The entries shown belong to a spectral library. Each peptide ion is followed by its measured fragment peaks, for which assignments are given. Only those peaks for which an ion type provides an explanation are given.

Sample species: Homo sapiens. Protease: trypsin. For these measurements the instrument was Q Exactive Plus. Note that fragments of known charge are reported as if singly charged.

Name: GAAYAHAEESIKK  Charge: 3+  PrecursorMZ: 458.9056
101.071	35	a2
110.072	18	imm. H
129.066	26	b2
129.102	33	y1-18
130.086	13	y1-17
136.076	15	imm. Y
147.113	19	y1
804.446	10	y7
941.507	25	y8
1012.545	25	y9
1175.606	46	y10
1246.643	100	y11
ID confidence: 99%

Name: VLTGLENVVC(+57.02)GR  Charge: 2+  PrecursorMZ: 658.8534
102.055	3	imm. E
159.076	2	int TG
171.113	2	int GL
175.118	12	y1
185.165	52	a2
213.159	35	b2
215.138	10	int LT
232.140	9	y2
243.134	8	int LE
254.149	3	int LTG-18
272.159	11	int LTG
314.207	8	b3
353.218	4	b4-18
371.228	8	b4
392.172	18	y3
401.201	3	int TGLE
466.301	2	b5-18
491.239	41	y4
590.310	12	y5
704.349	36	y6
833.392	61	y7
946.475	9	y8
1003.497	44	y9
1104.544	100	y10
1199.612	8	y11-18
ID confidence: 99%